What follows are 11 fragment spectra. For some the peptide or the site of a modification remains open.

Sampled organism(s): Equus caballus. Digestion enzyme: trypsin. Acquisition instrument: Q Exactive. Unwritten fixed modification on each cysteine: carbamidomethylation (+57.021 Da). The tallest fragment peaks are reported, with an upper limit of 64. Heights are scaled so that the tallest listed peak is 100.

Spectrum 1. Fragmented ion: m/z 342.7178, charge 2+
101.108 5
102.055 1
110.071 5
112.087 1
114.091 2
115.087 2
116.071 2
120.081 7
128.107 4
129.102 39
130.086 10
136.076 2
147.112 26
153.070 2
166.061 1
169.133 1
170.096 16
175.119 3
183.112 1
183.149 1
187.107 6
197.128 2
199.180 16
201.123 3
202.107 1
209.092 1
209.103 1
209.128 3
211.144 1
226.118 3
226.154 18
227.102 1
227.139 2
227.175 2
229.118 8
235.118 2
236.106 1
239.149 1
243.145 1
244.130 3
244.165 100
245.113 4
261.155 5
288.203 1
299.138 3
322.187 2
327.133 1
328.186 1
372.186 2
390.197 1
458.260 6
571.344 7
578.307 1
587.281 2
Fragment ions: y1 +P = 116.071; y3 +AG = 244.130; y5 +TL = 458.260; y6 +I = 571.344; b2 +II = 227.175; y3-H2O = 226.118; a2 = 199.180
Leading candidate: IITLAGP
ID confidence: weak

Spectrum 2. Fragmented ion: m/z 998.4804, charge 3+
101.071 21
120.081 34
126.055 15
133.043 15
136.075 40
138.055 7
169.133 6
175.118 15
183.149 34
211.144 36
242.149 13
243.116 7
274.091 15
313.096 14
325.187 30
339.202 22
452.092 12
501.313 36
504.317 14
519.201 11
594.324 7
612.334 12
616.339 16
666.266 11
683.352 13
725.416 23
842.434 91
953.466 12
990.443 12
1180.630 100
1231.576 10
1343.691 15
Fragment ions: y1 +R = 175.118; y4 +VNL = 501.313; y5 +D = 616.339; y7 +PE = 842.434; y10 +PLQ = 1180.630; y11 +Y = 1343.691; b2 +PL = 211.144; b3 +N = 325.187; b6 +PNF = 683.352; b8 +CF = 990.443; y8-NH3 = 953.466; a2 = 183.149; int. LQ = 242.149; int. PLQ = 339.202; int. PNFC = 519.201; int. PNFCF = 666.266; imm(Q) = 101.071; imm(F) = 120.081; imm(C(cam)) = 133.043; imm(Y) = 136.075
Leading candidate: PLNPNFCFLQCTSAYPLQPEDVNLR
ID confidence: strong
Theoretical neutral mass: 2992.4211 Da | Share of listed intensity explained: 80% | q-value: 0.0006 | Species: Equus caballus

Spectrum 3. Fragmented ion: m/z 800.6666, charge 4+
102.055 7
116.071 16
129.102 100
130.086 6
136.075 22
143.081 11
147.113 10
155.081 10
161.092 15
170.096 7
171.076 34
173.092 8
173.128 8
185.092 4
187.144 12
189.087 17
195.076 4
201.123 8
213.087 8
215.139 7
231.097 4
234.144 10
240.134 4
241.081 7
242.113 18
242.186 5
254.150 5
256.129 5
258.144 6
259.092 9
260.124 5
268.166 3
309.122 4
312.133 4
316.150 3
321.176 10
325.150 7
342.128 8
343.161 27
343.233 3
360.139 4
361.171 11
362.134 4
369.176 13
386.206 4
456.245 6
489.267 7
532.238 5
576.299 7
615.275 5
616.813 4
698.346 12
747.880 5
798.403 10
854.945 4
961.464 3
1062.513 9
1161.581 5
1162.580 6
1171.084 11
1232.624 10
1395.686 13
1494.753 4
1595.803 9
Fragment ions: y1 +K = 147.113; y2 +S = 234.144; y3 +S = 321.176; y3²⁺ = 161.092; y5 +PA = 489.267; y6 +S = 576.299; y10 = 961.464; y11 +T = 1062.513; y12 +V = 1161.581; y13 +A = 1232.624; y13²⁺ = 616.813; y14 +Y = 1395.686; y14²⁺ = 698.346; y15 +V = 1494.753; y15²⁺ = 747.880; y16 +T = 1595.803; y16²⁺ = 798.403; y17²⁺ +I = 854.945; y23²⁺ = 1171.084; b2 +ST = 189.087; b3 +A = 260.124; b4 +T = 361.171; y1-H2O = 129.102; y1-NH3 = 130.086; y23-NH3²⁺ = 1162.580; b2-H2O = 171.076; b3-H2O = 242.113; b4-H2O = 343.161; b5-H2O = 456.245; int. PG = 155.081; int. TA = 173.092; int. IS-CO = 173.128; int. SP = 185.092; int. TI-CO = 187.144; int. IS = 201.123; int. TI = 215.139; int. ISG-H2O = 240.134; int. LK = 242.186; int. PGV = 254.150; int. SPA = 256.129; int. ISG = 258.144; int. PGVD = 369.176; int. PGVDY = 532.238; imm(Y) = 136.075
Leading candidate: STATISGLKPGVDYTITVYAVTGRGDSPASSK
ID confidence: very strong
Theoretical neutral mass: 3198.6408 Da | Share of listed intensity explained: 81% | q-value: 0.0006 | Species: Equus caballus

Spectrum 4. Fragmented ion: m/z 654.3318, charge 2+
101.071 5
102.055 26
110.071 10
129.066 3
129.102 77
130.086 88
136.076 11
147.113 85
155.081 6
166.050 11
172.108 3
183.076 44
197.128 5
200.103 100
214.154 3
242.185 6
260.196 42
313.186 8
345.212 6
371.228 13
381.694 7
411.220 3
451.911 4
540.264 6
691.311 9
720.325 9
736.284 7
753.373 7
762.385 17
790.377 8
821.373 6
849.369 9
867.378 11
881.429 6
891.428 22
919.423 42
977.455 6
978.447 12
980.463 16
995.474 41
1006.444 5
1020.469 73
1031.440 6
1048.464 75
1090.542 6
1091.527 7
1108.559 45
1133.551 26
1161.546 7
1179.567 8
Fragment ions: y1 +K = 147.113; y2 +L = 260.196; y3 +E[Cation:Na] = 411.220; y4 +E = 540.264; y6 +NV = 753.373; y7 +Q = 881.429; y8 +N = 995.474; y9 +I = 1108.559; b2 +AQ = 200.103; b3 +I = 313.186; b9 = 1048.464; b10 +L = 1161.546; y1-H2O = 129.102; y1-NH3 = 130.086; y2-H2O = 242.185; y8-H2O = 977.455; y8-NH3 = 978.447; y9-H2O = 1090.542; y9-NH3 = 1091.527; b2-NH3 = 183.076; b9-NH3 = 1031.440; a2 = 172.108; a9 = 1020.469; a10 = 1133.551; imm(Q) = 101.071; imm(E) = 102.055
Leading candidate: AQINQNVEELK with a sodium ion in place of a proton (+21.982 Da); the site is not settled
ID confidence: strong
Species: Equus caballus

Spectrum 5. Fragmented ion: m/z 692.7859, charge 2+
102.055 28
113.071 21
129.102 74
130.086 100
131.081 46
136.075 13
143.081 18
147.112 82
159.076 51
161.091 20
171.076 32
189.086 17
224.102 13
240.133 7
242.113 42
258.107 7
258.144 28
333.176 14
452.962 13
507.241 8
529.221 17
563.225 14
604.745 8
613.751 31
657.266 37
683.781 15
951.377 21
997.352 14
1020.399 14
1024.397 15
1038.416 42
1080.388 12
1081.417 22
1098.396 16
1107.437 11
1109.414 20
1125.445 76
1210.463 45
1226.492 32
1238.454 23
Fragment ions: nothing assigned
Leading candidate: unassigned

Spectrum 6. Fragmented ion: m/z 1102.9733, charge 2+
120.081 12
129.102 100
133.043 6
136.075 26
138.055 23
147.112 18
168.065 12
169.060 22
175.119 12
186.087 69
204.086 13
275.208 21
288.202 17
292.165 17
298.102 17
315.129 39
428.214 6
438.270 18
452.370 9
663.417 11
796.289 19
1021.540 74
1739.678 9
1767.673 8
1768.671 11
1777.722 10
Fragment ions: y1 +K = 147.112; y2 +K = 275.208; y3 +Y = 438.270; y14 = 1777.722; b2 +GQ = 186.087; b3 +E = 315.129; b4 +L = 428.214; b7 +CAD[Cation:Na] = 796.289; b15 = 1767.673; y1-H2O = 129.102; b2-NH3 = 169.060; b3-NH3 = 298.102; a15 = 1739.678; int. YK = 292.165; imm(F) = 120.081; imm(C(cam)) = 133.043; imm(Y) = 136.075; b15 isotope = 1768.671
Leading candidate: GQELCADYSENTFTEYKK and a sodium ion in place of a proton (+21.982 Da), position not fixed by the fragments
ID confidence: weak

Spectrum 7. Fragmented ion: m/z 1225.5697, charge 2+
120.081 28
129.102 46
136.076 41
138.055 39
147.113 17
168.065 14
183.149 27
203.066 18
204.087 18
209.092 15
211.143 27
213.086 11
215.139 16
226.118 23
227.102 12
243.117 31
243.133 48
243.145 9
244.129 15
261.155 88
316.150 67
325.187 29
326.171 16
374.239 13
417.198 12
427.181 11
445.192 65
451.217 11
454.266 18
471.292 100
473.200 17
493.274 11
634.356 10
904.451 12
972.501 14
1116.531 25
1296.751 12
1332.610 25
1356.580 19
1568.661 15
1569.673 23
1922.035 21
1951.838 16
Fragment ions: y1 +K = 147.113; y2 +N = 261.155; y3 +L = 374.239; y4 +P = 471.292; y5 +Y = 634.356; y9 = 1116.531; y11 +SE = 1332.610; b2 +SD = 203.066; b3 +I = 316.150; b4 +E = 445.192; b14 = 1568.661; y1-H2O = 129.102; y2-H2O = 243.145; y2-NH3 = 244.129; y4-NH3 = 454.266; b4-H2O = 427.181; a4 = 417.198; int. PL-CO = 183.149; int. EP-H2O = 209.092; int. PL = 211.143; int. IE-CO = 215.139; int. EP = 227.102; int. IE = 243.133; int. PLN = 325.187; imm(F) = 120.081; imm(Y) = 136.076; b14 isotope = 1569.673
Leading candidate: SDIEIENGFISEPDFTYPLNK, carrying a sodium ion in place of a proton (+21.982 Da) at an undetermined site
ID confidence: strong
Species: Equus caballus

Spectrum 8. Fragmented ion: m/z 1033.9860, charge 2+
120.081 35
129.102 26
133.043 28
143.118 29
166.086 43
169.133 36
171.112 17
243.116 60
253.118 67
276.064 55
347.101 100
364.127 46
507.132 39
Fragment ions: y1 +F = 166.086; y2 +S = 253.118; b2 +CD = 276.064; b3 +A = 347.101; b4 +C = 507.132; a1 = 133.043; int. GI-CO = 143.118; int. GI = 171.112; imm(F) = 120.081
Leading candidate: CDACPVGFSGPVLQGVGISF
ID confidence: strong
Theoretical neutral mass: 2065.9601 Da | Share of listed intensity explained: 71% | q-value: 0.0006 | Species: Equus caballus

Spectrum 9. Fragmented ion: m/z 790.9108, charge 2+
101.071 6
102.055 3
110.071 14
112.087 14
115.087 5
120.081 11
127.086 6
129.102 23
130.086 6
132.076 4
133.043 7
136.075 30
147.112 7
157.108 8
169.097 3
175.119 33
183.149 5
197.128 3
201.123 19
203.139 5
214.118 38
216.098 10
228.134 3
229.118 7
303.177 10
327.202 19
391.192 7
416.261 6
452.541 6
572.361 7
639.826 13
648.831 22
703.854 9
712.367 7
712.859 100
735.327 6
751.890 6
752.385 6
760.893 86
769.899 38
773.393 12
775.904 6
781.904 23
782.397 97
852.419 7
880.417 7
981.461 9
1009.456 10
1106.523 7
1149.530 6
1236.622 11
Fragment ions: y1 +R = 175.119; y2 +Q = 303.177; y4 +LR = 572.361; b2 +VN = 214.118; b3 +L = 327.202; b8 = 880.417; b9 +E = 1009.456; b11²⁺ +LR = 639.826; b12²⁺ +Q = 703.854; y1-H2O = 157.108; b7-NH3 = 712.367; a8 = 852.419; a9 = 981.461; precursor-H2O²⁺ = 781.904; precursor-NH3²⁺ = 782.397; imm(Q) = 101.071; imm(E) = 102.055; imm(R-NH3) = 112.087; imm(F) = 120.081
Leading candidate: VNLAPFSEELRQR, carrying a sodium ion in place of a proton (+21.982 Da) at an undetermined site
ID confidence: strong
Species: Equus caballus

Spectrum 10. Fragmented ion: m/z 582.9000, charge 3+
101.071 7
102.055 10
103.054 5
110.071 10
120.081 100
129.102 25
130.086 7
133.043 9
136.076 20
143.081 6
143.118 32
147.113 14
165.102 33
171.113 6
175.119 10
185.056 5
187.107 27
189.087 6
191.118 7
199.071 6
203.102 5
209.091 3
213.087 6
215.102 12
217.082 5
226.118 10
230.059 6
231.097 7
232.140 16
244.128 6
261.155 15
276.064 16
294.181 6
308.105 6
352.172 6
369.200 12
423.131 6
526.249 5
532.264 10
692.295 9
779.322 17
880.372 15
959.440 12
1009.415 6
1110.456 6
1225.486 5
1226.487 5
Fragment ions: y1 +R = 175.119; y2 +G = 232.140; y3 +H = 369.200; y4 +Y = 532.264; y5 +C = 692.295; y6 +S = 779.322; y7 +T = 880.372; y8 +E = 1009.415; y9 +T = 1110.456; y10 +D = 1225.486; b2 +FC = 308.105; b3 +D = 423.131; y3-NH3 = 352.172; int. DV-CO = 187.107; int. TS = 189.087; int. DT-H2O = 199.071; int. TE-CO = 203.102; int. TE-H2O = 213.087; int. DV = 215.102; int. DT = 217.082; int. TE = 231.097; int. CD = 276.064; imm(E) = 102.055; imm(H) = 110.071; imm(F) = 120.081; imm(C(cam)) = 133.043; imm(Y) = 136.076; y10 isotope = 1226.487
Leading candidate: FCDVDTETSCYHGR
ID confidence: moderate

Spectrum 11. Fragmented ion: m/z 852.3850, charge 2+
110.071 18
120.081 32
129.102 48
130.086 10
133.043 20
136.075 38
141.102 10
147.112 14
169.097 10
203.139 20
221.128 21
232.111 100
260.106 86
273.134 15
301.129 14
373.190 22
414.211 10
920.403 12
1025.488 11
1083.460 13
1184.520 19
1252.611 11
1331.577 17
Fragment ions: y1 +K = 147.112; y9 = 920.403; y10 +Y = 1083.460; y12 +FT = 1331.577; b2 +CV = 260.106; b3 +L = 373.190; y1-H2O = 129.102; y1-NH3 = 130.086; a1 = 133.043; a2 = 232.111; imm(F) = 120.081; imm(Y) = 136.075
Leading candidate: CVLFTYGGCRGNGN[Deamidated]K
ID confidence: weak
Close rivals: CVLFTYGGCRGN[Deamidated]GNK - very weak
Positional isomers that this scan does not fully resolve.